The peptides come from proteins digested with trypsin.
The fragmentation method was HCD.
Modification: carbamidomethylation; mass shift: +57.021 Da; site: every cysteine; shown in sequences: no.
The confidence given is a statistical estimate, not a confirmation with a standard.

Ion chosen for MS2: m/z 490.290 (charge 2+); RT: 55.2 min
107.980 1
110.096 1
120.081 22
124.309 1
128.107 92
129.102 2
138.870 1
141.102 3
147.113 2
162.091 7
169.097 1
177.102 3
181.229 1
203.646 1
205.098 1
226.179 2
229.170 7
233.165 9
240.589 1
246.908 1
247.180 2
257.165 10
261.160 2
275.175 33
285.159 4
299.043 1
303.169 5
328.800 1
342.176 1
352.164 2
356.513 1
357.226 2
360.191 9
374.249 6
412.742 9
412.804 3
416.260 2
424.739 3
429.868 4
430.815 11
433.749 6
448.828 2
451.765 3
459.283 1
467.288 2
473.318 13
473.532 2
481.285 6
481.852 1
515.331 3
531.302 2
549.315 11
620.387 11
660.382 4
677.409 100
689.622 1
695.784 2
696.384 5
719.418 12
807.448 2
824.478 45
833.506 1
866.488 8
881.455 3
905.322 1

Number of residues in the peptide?
8 residues long.

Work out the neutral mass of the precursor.
The expression (m/z − 1.00728) × 2 evaluates to 978.565 Da.

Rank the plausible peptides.
[Acetyl]-LFGFVARK
Assignment confidence: confident

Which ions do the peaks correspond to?
  120.081 immonium F
  128.107 a1
  129.102 y1-H2O
  147.113 y1
  177.102 FG-CO internal
  205.098 FG internal
  275.175 a2
  285.159 b2-H2O
  303.169 b2
  352.164 FGF internal
  357.226 y3-NH3
  360.191 b3
  374.249 y3
  412.742 y7²⁺
  473.318 y4
  481.285 precursor-H2O²⁺
  620.387 y5
  660.382 y6-NH3
  677.409 y6
  807.448 y7-NH3
  824.478 y7

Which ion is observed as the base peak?
For m/z 677.409, the assignment is y6: the last 6 residues (GFVARK), charge 1+.

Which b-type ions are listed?
b2 and b3.

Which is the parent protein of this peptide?
Tensin-1 (TNS1, Q9HBL0), residues 1793 to 1800.

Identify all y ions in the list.
y1, y3, y4, y5, y6 and y7.